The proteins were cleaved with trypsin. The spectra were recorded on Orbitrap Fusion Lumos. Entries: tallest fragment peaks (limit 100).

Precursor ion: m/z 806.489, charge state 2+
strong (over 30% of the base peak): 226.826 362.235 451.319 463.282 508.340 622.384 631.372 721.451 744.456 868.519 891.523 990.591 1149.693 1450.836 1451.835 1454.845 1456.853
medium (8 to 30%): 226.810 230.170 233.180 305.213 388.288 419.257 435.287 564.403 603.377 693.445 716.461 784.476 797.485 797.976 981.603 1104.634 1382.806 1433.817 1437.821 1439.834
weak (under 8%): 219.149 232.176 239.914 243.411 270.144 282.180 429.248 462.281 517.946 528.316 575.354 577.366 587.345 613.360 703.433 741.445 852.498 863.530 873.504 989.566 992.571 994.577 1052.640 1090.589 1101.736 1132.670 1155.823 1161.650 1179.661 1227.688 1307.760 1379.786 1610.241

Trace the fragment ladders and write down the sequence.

With m/z 806.489 and charge 2+, the precursor has a neutral mass of 1610.963 Da.

The y-ion series, read from the C-terminus, with a start of 19.018 (water plus a proton):
y1 451.319: +432.301 = K(+304.21)
y2 508.340: +57.021 = G
y3 622.384: +114.044 = N
y4 721.451: +99.067 = V
y5 868.519: +147.068 = F
y6 981.603: +113.084 = L/I
y7 1052.640: +71.037 = A
y8 1149.693: +97.053 = P
Delta (MH+ - last y): 462.28 = perhaps A + S, or G + T, after taking off the terminal +304.21 (order unknown)

b ladder, starting at 1.007 for a proton, read from the N-terminus:
b1 362.235: +361.228 = G with the terminal +304.21
b2 463.282: +101.047 = T
b4 631.372: +168.090 = perhaps A + P (order unknown)
b5 744.456: +113.084 = L/I
b6 891.523: +147.067 = F
b7 990.591: +99.068 = V
b8 1104.634: +114.043 = N
b9 1161.650: +57.016 = G
Subtract the last b ion from the whole peptide (MH+, less water): 432.31 = K(+304.21)

The peptide assignment is [TMTpro]-GTPAIFVNGK[TMTpro], for which the calculated mass is 1610.964 Da. The mass differences alone cannot distinguish L from I.

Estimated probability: 99%
Marked peaks: b(2)+ 463.28; y(8)+ 1149.69; b(5)+ 744.46; y(3)+ 622.38; y(5)+ 868.52; y(1)+ 451.32; b(4)+ 631.37; b(6)+ 891.52; y(2)+ 508.34; b(7)+ 990.59; y(4)+ 721.45; b(1)+ 362.24; a(2)+ 435.29; intact tag 305.21; prec-NH3++ 797.98; a(5)+ 716.46; b(8)+ 1104.63; y(6)+ 981.60; prec-H2O++ 797.49; a(4)+ 603.38; y(8)-NH3+ 1132.67; a(6)+ 863.53; int. PAIF 429.25; int. PAI 282.18; y(8)++ 575.35; y(7)+ 1052.64; b(9)+ 1161.65; b(4)-H2O+ 613.36; int. PAIFV 528.32; int. TPA 270.14